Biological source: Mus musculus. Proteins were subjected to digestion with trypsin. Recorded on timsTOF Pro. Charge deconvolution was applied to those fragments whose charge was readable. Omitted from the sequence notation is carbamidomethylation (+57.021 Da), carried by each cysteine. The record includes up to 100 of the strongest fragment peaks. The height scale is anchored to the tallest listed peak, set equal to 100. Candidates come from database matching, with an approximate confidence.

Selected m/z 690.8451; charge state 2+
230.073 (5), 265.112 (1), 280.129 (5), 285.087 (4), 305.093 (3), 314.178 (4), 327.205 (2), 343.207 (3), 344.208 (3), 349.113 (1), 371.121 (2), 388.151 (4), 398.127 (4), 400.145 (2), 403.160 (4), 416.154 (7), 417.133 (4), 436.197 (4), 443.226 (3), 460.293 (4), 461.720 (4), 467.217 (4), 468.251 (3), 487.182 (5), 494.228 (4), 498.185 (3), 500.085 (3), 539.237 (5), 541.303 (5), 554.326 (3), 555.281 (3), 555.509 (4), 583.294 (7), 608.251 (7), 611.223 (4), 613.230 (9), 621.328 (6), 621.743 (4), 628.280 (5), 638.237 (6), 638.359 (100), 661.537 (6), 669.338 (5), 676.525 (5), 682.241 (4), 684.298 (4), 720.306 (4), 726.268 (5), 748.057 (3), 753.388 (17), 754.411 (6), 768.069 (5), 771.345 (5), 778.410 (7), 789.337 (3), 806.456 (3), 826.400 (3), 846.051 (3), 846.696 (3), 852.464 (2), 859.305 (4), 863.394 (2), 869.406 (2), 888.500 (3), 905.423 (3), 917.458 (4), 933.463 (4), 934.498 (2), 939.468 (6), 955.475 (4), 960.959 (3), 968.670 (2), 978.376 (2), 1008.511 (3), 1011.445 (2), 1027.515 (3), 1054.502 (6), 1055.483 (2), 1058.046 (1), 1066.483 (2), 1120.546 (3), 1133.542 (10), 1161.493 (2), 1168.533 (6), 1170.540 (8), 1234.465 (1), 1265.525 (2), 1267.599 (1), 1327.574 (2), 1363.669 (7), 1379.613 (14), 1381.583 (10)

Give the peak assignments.
327.205 is b3, 343.207 is y3, 416.154 is NDW internal, 461.720 is y8-NH3++, 541.303 is y5, 621.328 is y6-NH3, 638.359 is y6, 753.388 is y7, 939.468 is y8, 1054.502 is y9, 1168.533 is y10, 1267.599 is y11

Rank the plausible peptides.
1) LVNDWDPPTPAR (99%)